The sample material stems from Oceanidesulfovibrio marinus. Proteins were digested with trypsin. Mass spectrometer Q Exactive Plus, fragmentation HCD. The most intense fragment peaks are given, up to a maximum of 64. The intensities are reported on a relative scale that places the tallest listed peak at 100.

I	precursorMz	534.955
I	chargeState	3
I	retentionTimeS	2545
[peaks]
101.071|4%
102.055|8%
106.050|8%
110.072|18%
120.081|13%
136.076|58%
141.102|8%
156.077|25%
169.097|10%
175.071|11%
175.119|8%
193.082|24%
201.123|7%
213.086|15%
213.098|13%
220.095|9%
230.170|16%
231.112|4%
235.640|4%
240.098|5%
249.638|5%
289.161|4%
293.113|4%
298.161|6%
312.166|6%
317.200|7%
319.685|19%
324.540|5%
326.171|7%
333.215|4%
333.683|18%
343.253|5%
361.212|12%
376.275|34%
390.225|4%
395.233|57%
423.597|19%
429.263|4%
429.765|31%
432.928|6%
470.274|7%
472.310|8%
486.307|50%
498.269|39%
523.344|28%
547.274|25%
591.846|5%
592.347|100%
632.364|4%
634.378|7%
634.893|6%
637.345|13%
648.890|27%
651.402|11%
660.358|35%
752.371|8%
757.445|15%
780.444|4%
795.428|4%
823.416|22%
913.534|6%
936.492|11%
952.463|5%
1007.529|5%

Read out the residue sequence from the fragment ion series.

The precursor's neutral mass is 1601.843 Da, given m/z 534.955 and charge 3+.

Start at 19.018 (water plus a proton) and follow the y series from the C-terminus:
y1 376.275: +357.257 = K(+229.16)
y2 523.344: +147.069 = F
y3 651.402: +128.058 = Q
y4 780.444: +129.042 = E
Difference between MH+ and the last y ion: 822.41 = unidentified residues

Series: b; read from: N-terminus; start: a proton (1.007):
b1 361.212: +360.205 = M with the terminal +229.16
b? 547.274: +186.062 = possibly W, or A + D, or E + G
b? 660.358: +113.084 = L/I
b? 823.416: +163.058 = Y
b? 952.463: +129.047 = E
From the last b ion to the whole peptide (MH+ - H2O): 632.38 = unidentified residues

Partial sequence: (tmt)-M(186.062 Da)LYEQFK(tmt). I and L are not distinguished.

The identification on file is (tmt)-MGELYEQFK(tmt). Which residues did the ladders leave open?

GE accounts for the 186.062 gap (calc. 186.064).
The whole peptide comes to 1601.853 Da, against 1601.843 measured.

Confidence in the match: probable
Fragment assignments: 101.071 -> Q immonium; 102.055 -> E immonium; 120.081 -> F immonium; 136.076 -> Y immonium; 230.170 -> whole tag; 333.215 -> a1; 361.212 -> b1; 376.275 -> y1; 523.344 -> y2; 547.274 -> b3; 632.364 -> a4; 634.378 -> y3-NH3; 651.402 -> y3; 660.358 -> b4; 780.444 -> y4; 795.428 -> a5; 823.416 -> b5; 952.463 -> b6